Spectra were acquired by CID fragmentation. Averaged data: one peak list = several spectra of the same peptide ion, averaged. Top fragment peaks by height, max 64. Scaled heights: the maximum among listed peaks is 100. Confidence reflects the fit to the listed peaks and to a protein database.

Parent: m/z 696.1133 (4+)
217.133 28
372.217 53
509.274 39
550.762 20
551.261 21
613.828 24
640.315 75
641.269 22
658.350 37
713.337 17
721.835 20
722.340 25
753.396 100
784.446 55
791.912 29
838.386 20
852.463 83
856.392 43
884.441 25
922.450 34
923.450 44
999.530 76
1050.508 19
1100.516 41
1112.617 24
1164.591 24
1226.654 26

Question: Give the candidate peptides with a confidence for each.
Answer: MISKPTPETDVNEINLFVLMHPAGK
ID confidence: 99%

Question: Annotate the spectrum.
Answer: y4 = 372.217 | y5 = 509.274 | y6 = 640.315 | y7 = 753.396 | y8 = 852.463 | y9 = 999.530 | y10 = 1112.617 | y11 = 1226.654 | y11++ = 613.828 | y14++ = 791.912 | b6 = 658.350 | b8 = 884.441 | b10 = 1100.516 | b10++ = 550.762 | b13++ = 721.835 | a2 = 217.133 | int. PTPETD = 641.269 | b10++ M+1 = 551.261 | b13++ M+1 = 722.340

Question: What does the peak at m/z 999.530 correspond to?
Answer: The m/z 999.530 peak is y9, meaning the last 9 residues (FVLMHPAGK), charge 1+.

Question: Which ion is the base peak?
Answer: Ion: y7. m/z: 753.396. Corresponds to the last 7 residues (LMHPAGK), charge 1+.

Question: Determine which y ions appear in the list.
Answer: y4, y5, y6, y7, y8, y9, y10, y11 and y14.

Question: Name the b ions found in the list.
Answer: b6, b8, b10 and b13.